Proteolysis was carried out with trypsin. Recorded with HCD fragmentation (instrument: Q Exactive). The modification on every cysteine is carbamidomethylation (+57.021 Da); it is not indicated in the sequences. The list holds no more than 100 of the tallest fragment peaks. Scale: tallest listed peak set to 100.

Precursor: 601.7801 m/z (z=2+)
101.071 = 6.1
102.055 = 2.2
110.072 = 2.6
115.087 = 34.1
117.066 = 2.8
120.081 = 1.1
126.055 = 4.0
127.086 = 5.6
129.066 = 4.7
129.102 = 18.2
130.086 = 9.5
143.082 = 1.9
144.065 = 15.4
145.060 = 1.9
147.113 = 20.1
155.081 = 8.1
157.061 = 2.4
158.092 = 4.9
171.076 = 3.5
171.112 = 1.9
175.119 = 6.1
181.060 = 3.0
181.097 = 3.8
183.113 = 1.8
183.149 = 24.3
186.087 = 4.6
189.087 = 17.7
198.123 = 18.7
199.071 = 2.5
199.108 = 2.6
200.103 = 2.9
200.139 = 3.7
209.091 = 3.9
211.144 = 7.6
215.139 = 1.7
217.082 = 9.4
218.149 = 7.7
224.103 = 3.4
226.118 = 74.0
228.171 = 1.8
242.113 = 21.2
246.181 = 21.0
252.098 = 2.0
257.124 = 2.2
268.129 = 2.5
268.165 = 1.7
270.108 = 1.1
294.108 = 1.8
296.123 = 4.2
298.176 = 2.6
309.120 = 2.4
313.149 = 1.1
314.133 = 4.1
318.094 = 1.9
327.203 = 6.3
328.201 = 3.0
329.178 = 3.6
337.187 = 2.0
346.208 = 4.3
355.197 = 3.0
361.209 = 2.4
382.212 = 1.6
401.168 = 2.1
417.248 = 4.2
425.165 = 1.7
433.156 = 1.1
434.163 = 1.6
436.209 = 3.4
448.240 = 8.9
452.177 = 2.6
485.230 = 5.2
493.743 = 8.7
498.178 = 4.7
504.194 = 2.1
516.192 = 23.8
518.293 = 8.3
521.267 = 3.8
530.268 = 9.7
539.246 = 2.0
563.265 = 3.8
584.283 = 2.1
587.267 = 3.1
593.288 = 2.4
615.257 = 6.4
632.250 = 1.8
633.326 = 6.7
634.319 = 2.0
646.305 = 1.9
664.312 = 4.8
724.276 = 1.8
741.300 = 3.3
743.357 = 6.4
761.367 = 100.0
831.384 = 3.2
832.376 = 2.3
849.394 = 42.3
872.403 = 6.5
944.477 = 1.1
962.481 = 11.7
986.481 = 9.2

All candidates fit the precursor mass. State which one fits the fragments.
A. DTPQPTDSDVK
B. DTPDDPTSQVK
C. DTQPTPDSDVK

A; DTPQPTDSDVK.

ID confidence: secure, 99%
Peak annotations: 147.113 (y1); 246.181 (y2); 361.209 (y3); 448.240 (y4); 563.265 (y5); 664.312 (y6); 761.367 (y7); 986.481 (y9); 493.743 (y9²⁺); 217.082 (b2); 314.133 (b3); 539.246 (b5); 129.102 (y1-H2O); 130.086 (y1-NH3); 228.171 (y2-H2O); 646.305 (y6-H2O); 743.357 (y7-H2O); 872.403 (y8-NH3); 436.209 (y8-H2O²⁺); 485.230 (y9-NH3²⁺); 199.071 (b2-H2O); 296.123 (b3-H2O); 425.165 (b4-NH3); 189.087 (a2); 318.094 (int DSD); 401.168 (int PTDS); 516.192 (int PTDSD); 615.257 (int PTDSDV); 101.071 (Q immonium)